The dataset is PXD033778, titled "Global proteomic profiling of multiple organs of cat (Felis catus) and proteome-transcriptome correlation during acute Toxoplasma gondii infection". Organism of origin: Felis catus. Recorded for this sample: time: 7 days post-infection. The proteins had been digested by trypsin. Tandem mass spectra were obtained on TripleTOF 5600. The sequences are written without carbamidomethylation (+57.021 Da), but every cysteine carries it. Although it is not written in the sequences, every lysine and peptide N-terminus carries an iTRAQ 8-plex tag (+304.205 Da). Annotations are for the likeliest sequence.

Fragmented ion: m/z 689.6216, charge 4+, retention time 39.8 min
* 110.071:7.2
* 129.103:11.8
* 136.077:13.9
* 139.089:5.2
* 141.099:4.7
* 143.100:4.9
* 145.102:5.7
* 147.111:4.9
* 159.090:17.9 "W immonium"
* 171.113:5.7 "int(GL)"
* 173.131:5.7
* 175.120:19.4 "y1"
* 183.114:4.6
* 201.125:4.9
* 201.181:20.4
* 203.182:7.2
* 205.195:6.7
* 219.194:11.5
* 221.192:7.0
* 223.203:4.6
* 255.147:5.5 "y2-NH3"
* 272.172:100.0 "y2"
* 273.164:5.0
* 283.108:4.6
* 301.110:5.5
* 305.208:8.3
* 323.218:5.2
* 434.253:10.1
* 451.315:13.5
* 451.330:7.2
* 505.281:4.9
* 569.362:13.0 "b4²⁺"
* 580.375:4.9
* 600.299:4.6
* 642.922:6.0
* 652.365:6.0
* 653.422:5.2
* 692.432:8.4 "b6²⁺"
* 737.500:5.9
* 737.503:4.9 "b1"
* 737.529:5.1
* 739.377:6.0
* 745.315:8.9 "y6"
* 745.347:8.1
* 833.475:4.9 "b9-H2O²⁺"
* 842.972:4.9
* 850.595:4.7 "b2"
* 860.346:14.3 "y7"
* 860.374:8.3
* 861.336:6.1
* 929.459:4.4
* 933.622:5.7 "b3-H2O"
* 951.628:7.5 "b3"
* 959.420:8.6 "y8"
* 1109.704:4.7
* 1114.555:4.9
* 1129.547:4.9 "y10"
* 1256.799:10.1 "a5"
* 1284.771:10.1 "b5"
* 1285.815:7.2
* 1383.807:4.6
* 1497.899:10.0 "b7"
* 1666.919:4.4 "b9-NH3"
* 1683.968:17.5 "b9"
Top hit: KLTWFVNEGLVDGWDDPR - 99%
PTMs: only the fixed ones | Calculated monoisotopic mass: 2754.4591 Da | Backbone bonds with an ion: 14 of 17